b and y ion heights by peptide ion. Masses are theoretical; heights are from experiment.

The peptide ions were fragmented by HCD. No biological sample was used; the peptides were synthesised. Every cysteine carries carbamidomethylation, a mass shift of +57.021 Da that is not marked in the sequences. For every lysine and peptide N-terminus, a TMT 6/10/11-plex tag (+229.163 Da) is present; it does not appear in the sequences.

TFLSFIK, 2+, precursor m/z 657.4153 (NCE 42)
331.218	77	b1
376.276	100	y1
478.286	74	b2
489.360	45	y2
591.370	44	b3
636.428	31	y3
678.402	56	b4
723.460	45	y4
825.471	29	b5
836.544	17	y5
938.555	13	b6
983.613	12	y6

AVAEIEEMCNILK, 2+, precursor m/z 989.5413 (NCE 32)
301.207	67	b1
376.276	100	y1
400.276	72	b2
471.313	48	b3
489.360	66	y2
600.355	98	b4
602.444	20	y3
713.440	51	b5
716.487	22	y4
842.482	49	b6
876.517	35	y5
971.525	56	b7
1007.558	36	y6
1102.565	30	b8
1136.600	31	y7
1262.596	14	b9
1265.643	48	y8
1376.639	29	b10
1378.727	31	y9
1489.723	30	b11
1507.770	21	y10
1578.807	36	y11
1602.807	21	b12
1677.875	18	y12

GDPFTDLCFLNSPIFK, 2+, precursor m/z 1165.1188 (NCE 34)
287.192	3	b1
376.276	26	y1
402.219	100	b2
499.271	2	b3
523.344	25	y2
646.340	6	b4
733.481	35	y4
747.387	5	b5
820.513	17	y5
862.414	33	b6
934.556	14	y6
975.498	11	b7
1047.640	8	y7
1135.529	8	b8
1194.708	7	y8
1282.598	9	b9
1354.739	8	y9
1395.682	6	b10
1467.823	10	y10
1509.724	6	b11
1582.850	1	y11
1596.757	5	b12
1683.898	2	y12
1928.019	4	y14

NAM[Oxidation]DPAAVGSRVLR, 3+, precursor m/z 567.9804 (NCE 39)
175.119	15	y1
288.203	1	y2
344.213	10	b1
387.271	3	y3
393.751	1	y7++
415.250	5	b2
429.269	2	y8++
513.314	100	y10++
570.828	2	y11++
658.335	1	b11++
677.313	9	b4
687.426	2	y6
857.532	1	y8

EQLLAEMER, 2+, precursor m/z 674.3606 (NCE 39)
175.119	100	y1
304.162	7	y2
359.213	41	b1
435.202	34	y3
487.271	46	b2
564.245	5	y4
600.355	48	b3
635.282	11	y5
713.440	36	b4
748.366	12	y6
784.477	27	b5
861.450	9	y7
913.519	29	b6
989.508	14	y8
1044.560	5	b7
1173.602	7	b8

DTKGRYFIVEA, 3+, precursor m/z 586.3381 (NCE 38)
219.098	11	y2
318.166	4	y3
345.197	76	b1
402.255	33	b3++
430.766	20	b4++
446.245	7	b2
508.816	20	b5++
578.318	9	y5
590.348	22	b6++
656.385	33	y9++
663.882	83	b7++
706.909	100	y10++
720.424	80	b8++
769.958	20	b9++
834.480	7	b10++
954.504	4	y8

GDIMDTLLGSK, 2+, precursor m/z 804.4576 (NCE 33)
287.192	8	b1
376.276	41	y1
402.219	92	b2
463.308	21	y2
515.303	32	b3
520.329	72	y3
633.413	41	y4
646.343	23	b4
746.497	17	y5
761.370	100	b5
847.545	76	y6
862.418	23	b6
962.572	22	y7
975.502	31	b7
1088.586	28	b8
1093.612	20	y8
1145.607	8	b9
1206.697	21	y9
1232.639	7	b10
1321.724	4	y10

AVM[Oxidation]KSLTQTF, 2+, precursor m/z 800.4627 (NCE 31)
166.086	12	y1
267.134	12	y2
301.207	62	b1
395.193	4	y3
400.276	45	b2
496.240	3	y4
496.304	19	b5++
547.311	6	b3
552.846	36	b6++
603.370	49	b7++
667.399	100	b8++
717.923	68	b9++
904.569	5	b4
991.601	5	b5
1053.614	18	y7
1104.685	9	b6
1200.650	5	y8
1205.733	6	b7
1299.718	9	y9

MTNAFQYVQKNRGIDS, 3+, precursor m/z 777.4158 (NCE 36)
221.077	3	y2
361.211	37	b1
462.258	16	b2
509.796	3	y7++
547.283	8	y5
573.825	8	y8++
576.301	34	b3
623.359	8	y9++
647.338	100	b4
661.326	11	y6
704.891	13	y10++
768.920	13	y11++
794.407	45	b5
835.460	21	b10++
842.454	8	y12++
877.973	8	y13++
892.482	11	b11++
922.465	47	b6
934.994	11	y14++
985.518	29	y15++
999.043	8	b13++
1018.584	11	y7
1085.529	13	b7
1146.643	16	y8
1184.597	8	b8
1245.711	8	y9
1408.775	5	y10

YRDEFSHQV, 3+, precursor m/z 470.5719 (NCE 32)
118.086	4	y1
246.145	7	y2
275.171	2	b2++
332.684	14	b3++
383.204	7	y3
393.234	3	b1
397.206	13	b4++
470.740	10	b5++
514.256	72	b6++
582.785	100	b7++
646.815	6	b8++
664.362	3	b3
793.404	2	b4
940.473	2	b5
1027.505	12	b6

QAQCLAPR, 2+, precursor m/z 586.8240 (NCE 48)
175.119	89	y1
272.172	62	y2
343.209	22	y3
358.229	65	b1
429.266	52	b2
456.293	13	y4
557.324	100	b3
616.324	10	y5
717.355	60	b4
744.382	14	y6
815.419	22	y7
830.439	21	b5
901.476	13	b6

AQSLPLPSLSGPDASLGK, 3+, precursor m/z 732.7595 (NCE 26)
376.276	14	y1
433.297	71	y2
458.769	38	y7++
487.279	14	y8++
530.795	5	y9++
546.381	33	y3
587.337	5	y10++
629.382	43	b4
633.413	48	y4
679.380	38	y12++
704.450	10	y5
726.435	5	b5
784.448	5	y14++
839.519	100	b6
916.530	33	y7
973.552	19	y8
1023.604	5	b8
1060.584	19	y9
1136.688	14	b9
1223.720	14	b10
1280.741	10	b11

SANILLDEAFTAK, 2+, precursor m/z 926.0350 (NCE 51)
317.202	56	b1
376.276	16	y1
388.239	49	b2
447.313	8	y2
502.282	100	b3
548.361	4	y3
615.366	22	b4
695.429	1	y4
728.450	8	b5
841.534	1	b6
956.561	4	b7

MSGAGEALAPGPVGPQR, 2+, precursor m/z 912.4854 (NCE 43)
175.119	72	y1
303.178	4	y2
361.211	93	b1
400.230	24	y3
448.243	47	b2
457.252	39	y4
496.288	7	y10++
505.264	52	b3
556.320	4	y5
576.301	39	b4
633.323	44	b5
653.373	19	y6
710.394	9	y7
762.365	100	b6
807.447	63	y8
833.402	96	b7
878.484	20	y9
946.487	45	b8
991.568	9	y10
1017.524	25	b9
1062.605	24	y11
1171.598	5	b11
1191.648	3	y12
1248.670	9	y13
1319.707	3	y14
1376.728	6	y15
1463.760	11	y16
1649.852	2	b16